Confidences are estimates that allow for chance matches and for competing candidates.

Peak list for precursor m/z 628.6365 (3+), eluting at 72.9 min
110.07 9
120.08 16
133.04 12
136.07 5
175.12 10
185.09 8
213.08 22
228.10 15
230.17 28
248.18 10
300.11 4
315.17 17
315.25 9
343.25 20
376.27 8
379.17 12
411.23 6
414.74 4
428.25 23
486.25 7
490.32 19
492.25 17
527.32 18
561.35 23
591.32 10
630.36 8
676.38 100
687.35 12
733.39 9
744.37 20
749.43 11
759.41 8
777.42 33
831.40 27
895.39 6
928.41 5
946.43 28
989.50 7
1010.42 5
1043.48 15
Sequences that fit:
1) [TMT6plex]-IFAN[Deamidated]TPDSGC[Carbamidomethyl]VLGM[Oxidation]R 0.99
Modifications: a TMT 6/10/11-plex tag on the N-terminus, deamidation on N4, carbamidomethylation on C10 and oxidation on M14 | Chemical formula: C77[13C]4H131N20[15N]O26S2 | Monoisotopic mass: 1882.9120 Da | Precursor error: -12.9 ppm | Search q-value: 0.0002 | Organism: Mus musculus | Precursor neutral mass: 1882.888 Da | Order not fixed by the main ion series: S8-C10, G13-M14
Peak annotations: Imm-F (120.08) | Imm-C(cam) (133.04) | y1 (175.12) | int(PD-28) (185.09) | int(PD) (213.08) | intact tag (230.17) | int(PDS) (300.11) | y3-64 (315.17) | a1 (315.25) | b1 (343.25) | y3 (379.17) | y4-64 (428.25) | b2 (490.32) | y4 (492.25) | y5-64 (527.32) | b3 (561.35) | y5 (591.32) | b4 (676.38) | y6-64 (687.35) | y7-64 (744.37) | a5 (749.43) | b5-18 (759.41) | b5 (777.42) | y8-64 (831.40) | y8 (895.39) | y9-64 (946.43) | b7 (989.50) | y9 (1010.42) | y10-64 (1043.48)

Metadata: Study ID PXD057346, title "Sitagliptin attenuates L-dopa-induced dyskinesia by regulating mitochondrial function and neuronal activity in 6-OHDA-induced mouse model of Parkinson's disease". Sample organism: Mus musculus. The study tests whether sitagliptin, an antidiabetic drug, reduces L-dopa-induced dyskinesia in a mouse model of Parkinson's disease made by unilateral 6-OHDA lesion. Lesioned mice received L-dopa with vehicle or with sitagliptin for 11 days, and striatal proteomes were compared by TMT 11-plex labelling with high-pH fractionation. Recorded for this sample: run type: fraction series; material: striatum; mixed conditions: vehicle + L-dopa and sitagliptin + L-dopa; fraction: fraction 03. Proteolysis was carried out with trypsin. These are HCD spectra acquired on Orbitrap Exploris 240.